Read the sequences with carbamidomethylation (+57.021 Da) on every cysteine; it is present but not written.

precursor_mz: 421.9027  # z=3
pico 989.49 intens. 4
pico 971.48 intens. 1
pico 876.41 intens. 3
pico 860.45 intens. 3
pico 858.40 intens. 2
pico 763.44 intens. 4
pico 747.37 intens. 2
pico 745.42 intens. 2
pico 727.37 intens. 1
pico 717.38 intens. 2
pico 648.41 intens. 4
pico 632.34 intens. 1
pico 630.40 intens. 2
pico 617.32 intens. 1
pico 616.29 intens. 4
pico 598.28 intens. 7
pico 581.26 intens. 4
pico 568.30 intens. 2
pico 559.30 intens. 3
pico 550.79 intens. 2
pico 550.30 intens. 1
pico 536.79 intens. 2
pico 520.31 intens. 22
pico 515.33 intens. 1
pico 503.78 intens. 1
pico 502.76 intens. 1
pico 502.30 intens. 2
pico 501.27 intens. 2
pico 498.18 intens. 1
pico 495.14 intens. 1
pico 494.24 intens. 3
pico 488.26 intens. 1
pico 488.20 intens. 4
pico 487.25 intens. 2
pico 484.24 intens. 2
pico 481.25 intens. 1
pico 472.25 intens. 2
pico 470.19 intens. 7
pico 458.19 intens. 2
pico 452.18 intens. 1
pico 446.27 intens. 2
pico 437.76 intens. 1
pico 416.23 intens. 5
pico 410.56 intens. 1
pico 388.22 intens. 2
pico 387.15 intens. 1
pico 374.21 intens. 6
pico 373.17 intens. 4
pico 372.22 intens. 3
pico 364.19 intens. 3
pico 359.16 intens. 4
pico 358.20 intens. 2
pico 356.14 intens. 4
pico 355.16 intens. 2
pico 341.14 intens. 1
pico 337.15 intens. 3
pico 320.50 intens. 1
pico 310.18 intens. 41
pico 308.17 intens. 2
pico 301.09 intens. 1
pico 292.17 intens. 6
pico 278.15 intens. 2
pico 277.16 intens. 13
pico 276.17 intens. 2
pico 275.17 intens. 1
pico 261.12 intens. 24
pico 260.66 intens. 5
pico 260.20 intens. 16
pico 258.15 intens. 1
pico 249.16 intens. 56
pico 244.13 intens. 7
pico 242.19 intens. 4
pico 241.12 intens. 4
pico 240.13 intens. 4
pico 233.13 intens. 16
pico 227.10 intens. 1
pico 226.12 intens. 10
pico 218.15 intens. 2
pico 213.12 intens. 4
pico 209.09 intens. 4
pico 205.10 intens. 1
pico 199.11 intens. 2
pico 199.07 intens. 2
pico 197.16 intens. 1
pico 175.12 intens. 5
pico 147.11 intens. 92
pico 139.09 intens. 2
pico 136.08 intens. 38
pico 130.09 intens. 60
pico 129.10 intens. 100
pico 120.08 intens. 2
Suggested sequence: KEDKDKPYIK (prob. 99%)
PTMs: none; Elemental formula: C57H94N14O18; Calculated mass: 1262.6871 Da; Intensity explained: 79%; Observed mass: 1262.686 Da; Order not shown by the fragments: P7-Y8
Interpreted peaks: {"147.11": "y1", "260.20": "y2", "520.31": "y4", "260.66": "y4++", "648.41": "y5", "763.44": "y6", "446.27": "y7++", "503.78": "y8++", "568.30": "y9++", "258.15": "b2", "373.17": "b3", "501.27": "b4", "616.29": "b5", "502.76": "b8++", "559.30": "b9++", "129.10": "y1-H2O", "130.09": "y1-NH3", "242.19": "y2-H2O", "502.30": "y4-H2O", "745.42": "y6-H2O", "437.76": "y7-NH3++", "240.13": "b2-H2O", "241.12": "b2-NH3", "355.16": "b3-H2O", "356.14": "b3-NH3", "484.24": "b4-NH3", "598.28": "b5-H2O", "727.37": "b6-NH3", "364.19": "b6-NH3++", "494.24": "b8-NH3++", "550.30": "b9-H2O++", "550.79": "b9-NH3++", "416.23": "precursor-NH3+++", "233.13": "int PY-CO", "244.13": "int DK", "249.16": "int YI-CO", "261.12": "int PY", "277.16": "int YI", "359.16": "int DKD", "372.22": "int KDK", "374.21": "int PYI", "487.25": "int DKDK", "488.20": "int EDKD", "136.08": "imm Y"}

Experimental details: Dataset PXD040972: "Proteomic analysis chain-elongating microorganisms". Sample conditions: organism: Clostridium kluyveri-dominated enrichment culture; material: cell pellet; medium: mineral medium. Cleaved with trypsin. The peptide ions were fragmented by HCD; the mass spectrometer was Q Exactive.